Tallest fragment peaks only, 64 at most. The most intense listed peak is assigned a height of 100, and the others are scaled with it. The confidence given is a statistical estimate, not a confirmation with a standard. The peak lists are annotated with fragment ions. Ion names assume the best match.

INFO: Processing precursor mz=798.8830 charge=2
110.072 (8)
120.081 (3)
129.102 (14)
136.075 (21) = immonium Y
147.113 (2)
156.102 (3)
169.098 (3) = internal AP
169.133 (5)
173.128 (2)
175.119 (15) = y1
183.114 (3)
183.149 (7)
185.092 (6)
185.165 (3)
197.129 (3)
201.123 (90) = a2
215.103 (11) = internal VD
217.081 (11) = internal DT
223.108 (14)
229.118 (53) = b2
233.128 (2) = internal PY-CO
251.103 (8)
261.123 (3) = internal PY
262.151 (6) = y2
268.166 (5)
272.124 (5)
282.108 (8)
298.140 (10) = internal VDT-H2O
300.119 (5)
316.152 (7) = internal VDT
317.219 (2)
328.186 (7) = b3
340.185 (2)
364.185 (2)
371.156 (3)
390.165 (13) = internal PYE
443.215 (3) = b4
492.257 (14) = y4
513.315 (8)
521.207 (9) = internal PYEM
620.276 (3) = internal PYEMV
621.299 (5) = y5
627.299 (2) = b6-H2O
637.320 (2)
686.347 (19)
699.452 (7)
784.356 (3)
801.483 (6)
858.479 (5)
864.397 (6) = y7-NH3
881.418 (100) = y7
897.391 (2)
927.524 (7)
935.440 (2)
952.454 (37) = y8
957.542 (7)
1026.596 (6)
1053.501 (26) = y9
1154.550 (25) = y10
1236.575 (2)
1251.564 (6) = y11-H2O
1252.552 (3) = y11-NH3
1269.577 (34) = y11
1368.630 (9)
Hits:
#1 DIVDTTAPYEMVSR (0.99)
Precursor error: +0.8 ppm | Intensity explained: 72% | Bonds covered: 10 of 13 | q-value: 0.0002 | Measured neutral mass: 1595.751 Da | Stretches of unproven order: D1-I2, P8-Y9, M11-V12

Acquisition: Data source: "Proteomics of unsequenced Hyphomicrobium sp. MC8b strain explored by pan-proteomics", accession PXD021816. Species of origin: Hyphomicrobium sp. MC8b. Recorded for this sample: strain: MC8b; material: cells; medium: mineral minimal medium; time: exponential phase; genome: PRJEB40967. Proteolysis was carried out with trypsin. Spectra were acquired on Q Exactive HF.